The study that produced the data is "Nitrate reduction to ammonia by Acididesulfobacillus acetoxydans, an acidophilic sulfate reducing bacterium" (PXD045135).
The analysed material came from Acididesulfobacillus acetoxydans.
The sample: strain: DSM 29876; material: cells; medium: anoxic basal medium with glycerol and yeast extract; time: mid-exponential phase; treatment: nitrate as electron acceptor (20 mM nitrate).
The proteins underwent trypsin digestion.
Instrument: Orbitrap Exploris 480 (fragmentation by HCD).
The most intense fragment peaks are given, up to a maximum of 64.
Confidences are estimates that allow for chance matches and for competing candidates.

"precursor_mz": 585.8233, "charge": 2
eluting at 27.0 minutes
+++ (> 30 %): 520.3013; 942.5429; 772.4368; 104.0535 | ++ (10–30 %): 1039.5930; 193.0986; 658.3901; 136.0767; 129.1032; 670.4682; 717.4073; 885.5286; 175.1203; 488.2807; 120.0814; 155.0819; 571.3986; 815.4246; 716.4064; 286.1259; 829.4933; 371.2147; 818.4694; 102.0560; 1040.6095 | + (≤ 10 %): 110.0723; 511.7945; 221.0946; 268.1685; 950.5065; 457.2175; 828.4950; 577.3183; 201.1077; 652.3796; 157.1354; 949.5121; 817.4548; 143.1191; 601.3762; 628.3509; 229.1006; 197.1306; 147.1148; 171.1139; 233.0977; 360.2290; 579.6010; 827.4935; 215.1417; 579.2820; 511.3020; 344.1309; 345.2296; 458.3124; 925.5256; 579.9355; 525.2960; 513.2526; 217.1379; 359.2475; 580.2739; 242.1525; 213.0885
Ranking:
1. MPGLNGIEAIR	99%
Modifications: none
Formula: C50H87N15O15S
Monoisotopic mass: 1169.6227 Da
Precursor mass error: +8.0 ppm
Matched intensity: 55%
Cleavages seen: 9 of 10
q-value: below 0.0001
Taxon: Acididesulfobacillus acetoxydans
Precursor neutral mass: 1169.632 Da
Interpreted peaks: y10++ at 520.3013; y9 at 942.5429; y7 at 772.4368; immonium M at 104.0535; y10 at 1039.5930; y6 at 658.3901; y8 at 885.5286; y1 at 175.1203; y4 at 488.2807; PG internal at 155.0819; b3 at 286.1259; immonium E at 102.0560; y10-NH3++ at 511.7945; PGL internal at 268.1685; prec-NH3++ at 577.3183; a2 at 201.1077; GL-CO internal at 143.1191; y5 at 601.3762; b2 at 229.1006; GL internal at 171.1139; y10-H2O++ at 511.3020; y9-NH3 at 925.5256; b5 at 513.2526; y3 at 359.2475